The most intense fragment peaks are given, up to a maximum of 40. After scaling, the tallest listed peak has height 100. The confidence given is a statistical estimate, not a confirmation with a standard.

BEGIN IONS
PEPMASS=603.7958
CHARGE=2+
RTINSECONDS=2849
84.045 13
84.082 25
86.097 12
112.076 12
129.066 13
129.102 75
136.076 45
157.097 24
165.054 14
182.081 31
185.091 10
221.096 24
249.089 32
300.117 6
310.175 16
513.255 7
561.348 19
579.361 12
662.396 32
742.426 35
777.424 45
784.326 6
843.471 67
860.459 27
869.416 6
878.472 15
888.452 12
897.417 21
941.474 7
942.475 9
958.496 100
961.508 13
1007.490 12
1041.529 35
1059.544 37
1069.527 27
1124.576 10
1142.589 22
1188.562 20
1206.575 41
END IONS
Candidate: M[Oxidation]TDTYRLKY (0.99)
Modifications: oxidation on M1; Elemental formula: C53H83N13O17S; Calculated monoisotopic mass: 1205.5751 Da; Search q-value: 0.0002; Organism: Homo sapiens; Residues whose order the peaks leave open: none
Annotation: immonium K-NH3 at 84.082 | immonium L/I at 86.097 | immonium Y at 136.076 | y1 at 182.081 | b2-CH4SO at 185.091 | a2 at 221.096 | b2 at 249.089 | b3-CH4SO at 300.117 | y2 at 310.175 | b8(2+) at 513.255 | y4-H2O at 561.348 | y4 at 579.361 | y5 at 742.426 | b6 at 784.326 | y6 at 843.471 | a7 at 869.416 | b7 at 897.417 | y7-NH3 at 941.474 | y7 at 958.496 | b8-CH4SO at 961.508 | b8-H2O at 1007.490 | y8-H2O at 1041.529 | y8 at 1059.544 | precursor at 1206.575

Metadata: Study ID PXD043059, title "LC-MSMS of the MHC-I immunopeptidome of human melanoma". The biological material was derived from Homo sapiens. Recorded for this sample: extract: MHC class I immunoprecipitated peptides. Digestion enzyme: none used. The experiment used orbitrap as its mass spectrometer.